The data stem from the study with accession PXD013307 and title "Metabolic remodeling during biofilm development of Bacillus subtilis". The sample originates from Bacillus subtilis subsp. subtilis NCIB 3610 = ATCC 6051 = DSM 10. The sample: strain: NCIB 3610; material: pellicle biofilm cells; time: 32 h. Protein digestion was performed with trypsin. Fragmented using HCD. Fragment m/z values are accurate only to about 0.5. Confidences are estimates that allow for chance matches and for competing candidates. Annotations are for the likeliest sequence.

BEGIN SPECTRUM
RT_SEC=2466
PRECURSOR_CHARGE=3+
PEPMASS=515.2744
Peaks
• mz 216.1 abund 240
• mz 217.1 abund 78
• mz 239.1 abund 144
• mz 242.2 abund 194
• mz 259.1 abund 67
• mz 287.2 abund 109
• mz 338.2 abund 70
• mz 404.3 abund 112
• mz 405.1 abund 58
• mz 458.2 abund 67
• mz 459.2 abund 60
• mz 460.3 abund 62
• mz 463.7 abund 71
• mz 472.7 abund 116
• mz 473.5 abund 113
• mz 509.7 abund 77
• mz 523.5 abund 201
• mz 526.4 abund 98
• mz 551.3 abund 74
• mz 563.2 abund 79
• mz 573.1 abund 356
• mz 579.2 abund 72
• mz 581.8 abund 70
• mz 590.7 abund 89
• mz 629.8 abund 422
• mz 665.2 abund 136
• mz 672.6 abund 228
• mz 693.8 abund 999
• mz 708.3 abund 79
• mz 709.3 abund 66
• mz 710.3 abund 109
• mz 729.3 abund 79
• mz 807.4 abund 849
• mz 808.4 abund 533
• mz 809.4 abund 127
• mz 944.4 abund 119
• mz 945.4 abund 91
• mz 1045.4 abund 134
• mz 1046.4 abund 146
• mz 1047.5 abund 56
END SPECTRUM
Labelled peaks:
b3	216.1
a4	259.1
b4	287.2
y7++	404.3
y8-H2O++	463.7
y8++	472.7
y9++	523.5
y10++	573.1
y11++	629.8
y12++	665.2
y13++	693.8
y6	710.3
y14++	729.3
y7	807.4
y7 iso1	808.4
y8	944.4
y8 iso1	945.4
y9	1045.4
Proposed peptides:
- SAGALVTHPFGSIMR (0.99)
Precursor error: +2.4 ppm | Cleavages seen: 9 of 14 | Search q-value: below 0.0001 | From protein: Putative carbonic anhydrase YtiB (ytiB, O34872) | Measured neutral mass: 1542.801 Da | Stretches of unproven order: F10-R15